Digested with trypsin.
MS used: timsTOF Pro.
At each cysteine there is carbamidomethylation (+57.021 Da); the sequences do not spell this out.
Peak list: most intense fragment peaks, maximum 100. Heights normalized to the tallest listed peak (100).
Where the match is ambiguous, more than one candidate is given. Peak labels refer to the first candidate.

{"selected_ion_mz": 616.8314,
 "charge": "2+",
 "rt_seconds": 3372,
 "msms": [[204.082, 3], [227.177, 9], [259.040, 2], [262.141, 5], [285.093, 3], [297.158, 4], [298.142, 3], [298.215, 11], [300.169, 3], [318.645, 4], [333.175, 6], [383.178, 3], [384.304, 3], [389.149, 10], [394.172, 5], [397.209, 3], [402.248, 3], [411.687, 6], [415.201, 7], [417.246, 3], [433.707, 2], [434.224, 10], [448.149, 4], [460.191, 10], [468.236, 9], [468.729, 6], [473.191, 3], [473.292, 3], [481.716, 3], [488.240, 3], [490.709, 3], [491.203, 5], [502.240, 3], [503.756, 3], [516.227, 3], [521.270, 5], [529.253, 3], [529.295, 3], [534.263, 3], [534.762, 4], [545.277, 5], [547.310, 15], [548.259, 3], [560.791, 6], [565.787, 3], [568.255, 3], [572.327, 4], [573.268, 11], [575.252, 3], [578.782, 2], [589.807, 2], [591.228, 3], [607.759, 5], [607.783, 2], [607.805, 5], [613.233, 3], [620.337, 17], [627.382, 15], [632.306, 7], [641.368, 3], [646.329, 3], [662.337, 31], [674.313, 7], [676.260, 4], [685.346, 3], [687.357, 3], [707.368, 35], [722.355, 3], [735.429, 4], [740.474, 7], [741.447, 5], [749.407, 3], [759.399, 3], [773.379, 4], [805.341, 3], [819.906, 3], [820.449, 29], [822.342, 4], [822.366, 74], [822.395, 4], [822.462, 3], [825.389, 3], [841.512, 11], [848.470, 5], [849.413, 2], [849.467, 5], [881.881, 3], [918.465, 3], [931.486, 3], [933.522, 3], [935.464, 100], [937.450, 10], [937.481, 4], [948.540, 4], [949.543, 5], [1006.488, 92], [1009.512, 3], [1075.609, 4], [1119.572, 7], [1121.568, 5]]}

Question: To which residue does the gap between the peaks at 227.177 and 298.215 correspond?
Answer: A residue mass of 71.037, that of alanine (A), matches the observed gap of 71.038.

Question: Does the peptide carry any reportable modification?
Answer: No reportable modification.

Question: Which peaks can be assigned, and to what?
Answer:
- 227.18: b2
- 262.14: y2
- 298.22: b3
- 333.18: y3
- 389.15: int ICD
- 411.69: y7^2
- 434.22: y4
- 460.19: int AICD
- 468.24: y8^2
- 503.76: y9^2
- 529.30: y5-H2O
- 547.31: y5
- 662.34: y6
- 805.34: y7-NH3
- 822.37: y7
- 935.46: y8
- 1006.49: y9
- 1119.57: y10

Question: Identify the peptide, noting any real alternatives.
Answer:
1. LLAICDITADK [0.99]
Likely also present: LWDLSVGTSTR [z=2] - b2 300.17, b3 415.20, y5 521.27, y6 620.34, y7 707.37, y10 1121.57